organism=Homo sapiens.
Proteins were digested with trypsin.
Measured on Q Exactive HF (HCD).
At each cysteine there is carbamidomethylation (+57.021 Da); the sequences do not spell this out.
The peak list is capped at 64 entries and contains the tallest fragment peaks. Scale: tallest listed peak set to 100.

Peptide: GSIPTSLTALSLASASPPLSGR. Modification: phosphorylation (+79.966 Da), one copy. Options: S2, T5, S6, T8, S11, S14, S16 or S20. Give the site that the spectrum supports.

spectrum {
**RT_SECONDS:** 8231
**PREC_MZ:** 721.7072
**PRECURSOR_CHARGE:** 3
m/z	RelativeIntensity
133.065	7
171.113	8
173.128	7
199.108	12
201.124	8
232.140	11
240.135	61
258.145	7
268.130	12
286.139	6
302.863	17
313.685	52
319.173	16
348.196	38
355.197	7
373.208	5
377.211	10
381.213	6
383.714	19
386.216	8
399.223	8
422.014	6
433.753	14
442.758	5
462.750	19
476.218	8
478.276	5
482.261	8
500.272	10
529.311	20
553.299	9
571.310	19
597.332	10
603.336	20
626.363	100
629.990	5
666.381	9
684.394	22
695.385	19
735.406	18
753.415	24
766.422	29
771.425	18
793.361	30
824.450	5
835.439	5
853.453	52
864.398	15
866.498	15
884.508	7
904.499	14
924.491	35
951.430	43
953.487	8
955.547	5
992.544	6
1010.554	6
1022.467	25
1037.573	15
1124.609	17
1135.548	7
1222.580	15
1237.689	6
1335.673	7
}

y(7) at 793.361 and y(8) at 864.398 can be matched with the modification on S16, but not with it on S14. The ions y(6)++ at 313.685, y(5) at 529.311 and y(6) at 626.363 fit S16 and not S20. Looking at y(7) at 793.361, y(9) at 951.430 and y(10) at 1022.467, the match is with S16, not with S11. The answer is S16, corresponding to GSIPTSLTALSLASAS[Phospho]PPLSGR.

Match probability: 0.99
Fragment annotation:
- y(6), 626.36
- b(3)-H2O, 240.14
- y(6)++, 313.69
- y(9)-H3PO4, 853.45
- y(9), 951.43
- y(7)-H3PO4++, 348.20
- y(10)-H3PO4, 924.49
- y(7), 793.36
- y(8)-H3PO4, 766.42
- y(10), 1022.47
- y(5), 529.31
- PTSLTA internal, 571.31
- y(7)-H3PO4, 695.39
- y(8)-H3PO4++, 383.71
- y(10)-H3PO4++, 462.75
- y(12)-H3PO4, 1124.61
- y(3), 319.17
- y(8), 864.40
- y(12), 1222.58
- y(11)-H3PO4, 1037.57
- y(19)-H3PO4++, 904.50
- PT internal, 199.11
- PTS-H2O internal, 268.13
- y(2), 232.14
- PTSLT internal, 500.27
- y(19)++, 953.49
- SIPT internal, 399.22
- y(9)++, 476.22
- PT-CO internal, 171.11
- SI internal, 201.12
- y(11), 1135.55
- b(3), 258.15
- SI-CO internal, 173.13
- b(4), 355.20
- y(13), 1335.67
- b(11)-H2O, 1010.55
- y(13)-H3PO4, 1237.69
- PTS internal, 286.14
- SLTA internal, 373.21